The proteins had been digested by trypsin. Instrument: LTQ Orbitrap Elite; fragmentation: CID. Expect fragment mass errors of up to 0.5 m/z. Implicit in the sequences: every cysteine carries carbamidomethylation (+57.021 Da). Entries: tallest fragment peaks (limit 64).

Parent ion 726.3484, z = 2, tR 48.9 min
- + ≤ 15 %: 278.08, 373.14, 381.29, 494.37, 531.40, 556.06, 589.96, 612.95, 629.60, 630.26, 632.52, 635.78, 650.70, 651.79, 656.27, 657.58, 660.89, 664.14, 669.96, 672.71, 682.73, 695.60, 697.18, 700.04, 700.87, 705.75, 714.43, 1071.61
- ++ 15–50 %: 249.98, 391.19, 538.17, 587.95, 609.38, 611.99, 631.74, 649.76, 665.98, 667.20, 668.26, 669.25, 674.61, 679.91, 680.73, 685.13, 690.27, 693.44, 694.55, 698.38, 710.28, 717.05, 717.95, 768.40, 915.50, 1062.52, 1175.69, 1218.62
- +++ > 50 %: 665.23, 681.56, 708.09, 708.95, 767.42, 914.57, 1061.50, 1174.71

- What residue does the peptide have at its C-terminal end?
  Lysine, symbol K.

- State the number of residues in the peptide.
  12 residues in total.

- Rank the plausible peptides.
  NYLM[Oxidation]FGTDLFSK
Probability: 99%

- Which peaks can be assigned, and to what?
  249.98 is a2; 278.08 is b2; 373.14 is b3-H2O; 381.29 is y3; 391.19 is b3; 494.37 is y4; 531.40 is y9 2+; 538.17 is b4; 587.95 is y10 2+; 609.38 is y5; 668.26 is b5-NH3; 685.13 is b5; 693.44 is y6-NH3; 710.28 is y6; 717.05 is precursor-H2O 2+; 767.42 is y7; 768.40 is y7 isotope; 914.57 is y8; 915.50 is y8 isotope; 1061.50 is y9; 1062.52 is y9 isotope; 1071.61 is b9; 1174.71 is y10; 1175.69 is y10 isotope; 1218.62 is b10

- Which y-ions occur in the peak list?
  y3, y4, y5, y6, y7, y8, y9 and y10.